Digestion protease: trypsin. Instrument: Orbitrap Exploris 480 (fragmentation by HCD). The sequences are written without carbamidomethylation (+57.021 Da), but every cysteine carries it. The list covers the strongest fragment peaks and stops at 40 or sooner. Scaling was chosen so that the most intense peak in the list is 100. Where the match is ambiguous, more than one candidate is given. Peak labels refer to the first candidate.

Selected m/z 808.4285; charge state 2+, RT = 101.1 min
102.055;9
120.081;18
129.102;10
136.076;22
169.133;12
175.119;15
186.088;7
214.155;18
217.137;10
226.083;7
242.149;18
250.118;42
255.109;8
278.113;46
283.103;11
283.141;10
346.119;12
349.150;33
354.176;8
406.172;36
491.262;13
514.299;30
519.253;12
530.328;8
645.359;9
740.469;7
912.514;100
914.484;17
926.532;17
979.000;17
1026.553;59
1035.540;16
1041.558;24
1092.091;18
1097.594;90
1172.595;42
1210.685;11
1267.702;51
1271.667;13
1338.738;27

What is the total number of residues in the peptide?
A total of 15 residues.

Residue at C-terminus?
Arginine [R].

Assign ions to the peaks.
102.055  E immonium
136.076  Y immonium
175.119  y1
186.088  int(AN)
242.149  int(AGI)
250.118  a2
278.113  b2
283.141  int(ANP)
349.150  b3
354.176  int(ANPA)
406.172  b4
491.262  a5
519.253  b5
530.328  y4
645.359  y5
912.514  y8
1026.553  y9
1097.594  y10
1210.685  y11
1267.702  y12
1338.738  y13

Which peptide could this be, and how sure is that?
NYAGIANPAVDELIR (0.99)

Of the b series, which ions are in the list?
b2, b3, b4 and b5.

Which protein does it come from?
Solute-binding component of ABC transporter (RL0185, Q1MMX8, Rhizobium johnstonii), residues 528 to 542 (other genes whose proteins hold it: 10).